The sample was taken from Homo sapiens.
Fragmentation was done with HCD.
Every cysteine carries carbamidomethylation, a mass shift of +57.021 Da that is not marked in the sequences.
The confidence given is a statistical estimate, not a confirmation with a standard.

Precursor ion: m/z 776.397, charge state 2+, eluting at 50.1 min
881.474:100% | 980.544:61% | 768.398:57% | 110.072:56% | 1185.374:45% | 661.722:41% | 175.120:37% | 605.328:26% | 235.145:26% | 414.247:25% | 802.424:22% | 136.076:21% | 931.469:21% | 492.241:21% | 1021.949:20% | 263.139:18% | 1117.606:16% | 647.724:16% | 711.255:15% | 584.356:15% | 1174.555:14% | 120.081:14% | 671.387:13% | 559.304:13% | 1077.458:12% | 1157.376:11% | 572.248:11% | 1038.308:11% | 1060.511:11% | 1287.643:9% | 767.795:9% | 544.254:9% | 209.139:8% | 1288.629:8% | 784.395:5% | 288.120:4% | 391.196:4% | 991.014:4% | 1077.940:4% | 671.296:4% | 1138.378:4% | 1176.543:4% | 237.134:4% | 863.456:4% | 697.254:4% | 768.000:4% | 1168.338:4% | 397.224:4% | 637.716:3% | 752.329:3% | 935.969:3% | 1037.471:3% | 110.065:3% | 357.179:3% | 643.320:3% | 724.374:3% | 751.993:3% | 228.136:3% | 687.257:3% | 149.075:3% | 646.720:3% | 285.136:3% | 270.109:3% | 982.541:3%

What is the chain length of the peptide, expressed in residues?
Its length is 13 residues.

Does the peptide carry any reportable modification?
No.

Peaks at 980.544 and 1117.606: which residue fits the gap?
For a gap of 137.062, the match is histidine (H), with residue mass 137.059.

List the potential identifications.
- GETFHVLYLTTDR, 99%

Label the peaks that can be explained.
  881.474 y7
  980.544 y8
  768.398 y6
  110.072 imm H
  175.120 y1
  605.328 y5
  136.076 imm Y
  492.241 y4
  1117.606 y9
  120.081 imm F
  559.304 y9(2+)
  572.248 b5
  544.254 a5
  209.139 int. HV-CO
  784.395 b7
  288.120 b3
  391.196 y3
  237.134 int. HV
  863.456 y7-H2O
  285.136 int. FH
  270.109 b3-H2O

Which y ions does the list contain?
y1, y3, y4, y5, y6, y7, y8 and y9.

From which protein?
Semaphorin-7A (SEMA7A, O75326), residues 421 to 433.

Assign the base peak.
At m/z 881.474: y7, corresponding to the last 7 residues (LYLTTDR), charge 1+.

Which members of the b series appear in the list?
b3, b5 and b7.